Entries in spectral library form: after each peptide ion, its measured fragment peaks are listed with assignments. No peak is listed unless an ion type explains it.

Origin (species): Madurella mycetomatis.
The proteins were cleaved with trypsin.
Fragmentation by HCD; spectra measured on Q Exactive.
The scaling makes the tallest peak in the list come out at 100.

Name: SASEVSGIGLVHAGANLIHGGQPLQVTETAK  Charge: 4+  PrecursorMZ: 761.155
#1 147.113 | 22 "y1"
#2 159.077 | 91 "b2"
#3 189.087 | 41 "int(SE-CO)"
#4 195.088 | 15 "int(HG)"
#5 199.072 | 27 "int(SE-H2O)"
#6 201.124 | 40 "y2-NH3"
#7 217.082 | 100 "int(SE)"
#8 218.151 | 24 "y2"
#9 228.098 | 45 "b3-H2O"
#10 237.134 | 14 "int(VH)"
#11 246.108 | 31 "b3"
#12 298.139 | 16 "int(SEV-H2O)"
#13 315.166 | 27 "int(SGIG)"
#14 316.148 | 21 "int(SEV)"
#15 319.197 | 42 "y3"
#16 339.202 | 34 "int(QPL)"
#17 357.140 | 47 "b4-H2O"
#18 375.151 | 19 "b4"
#19 380.168 | 30 "int(HGGQ)"
#20 448.240 | 21 "y4"
#21 549.287 | 51 "y5"
#22 648.357 | 27 "y6"
#23 683.359 | 30 "y13^2"
#24 917.487 | 14 "y18^2"
#25 917.996 | 17 "y18^2 M+1"
#26 986.553 | 78 "y9"
#27 1021.541 | 32 "y20^2"
#28 1171.626 | 16 "y11"
#29 1228.653 | 68 "y12"
#30 1365.712 | 48 "y13"
Certainty: 0.99

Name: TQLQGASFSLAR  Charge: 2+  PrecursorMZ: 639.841
#1 158.093 | 14 "y1-NH3"
#2 175.119 | 100 "y1"
#3 212.104 | 15 "b2-H2O"
#4 230.113 | 58 "b2"
#5 343.198 | 11 "b3"
#6 359.239 | 17 "y3"
#7 582.289 | 16 "b6-NH3"
#8 680.368 | 24 "y6"
#9 808.441 | 59 "y8"
#10 833.413 | 14 "b8"
#11 919.465 | 21 "y9-NH3"
#12 936.494 | 45 "y9"
#13 1049.571 | 33 "y10"
Certainty: 0.99

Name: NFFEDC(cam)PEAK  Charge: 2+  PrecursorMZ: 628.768
#1 147.113 | 32 "y1"
#2 201.123 | 19 "y2-NH3"
#3 218.150 | 40 "y2"
#4 234.123 | 100 "a2"
#5 262.117 | 17 "b2"
#6 298.140 | 31 "int(PEA)"
#7 329.182 | 35 "y3-H2O"
#8 444.249 | 51 "y4"
#9 587.258 | 13 "y5-NH3"
#10 604.275 | 44 "y5"
#11 719.307 | 15 "y6"
#12 848.348 | 34 "y7"
#13 995.410 | 28 "y8"
Certainty: 0.99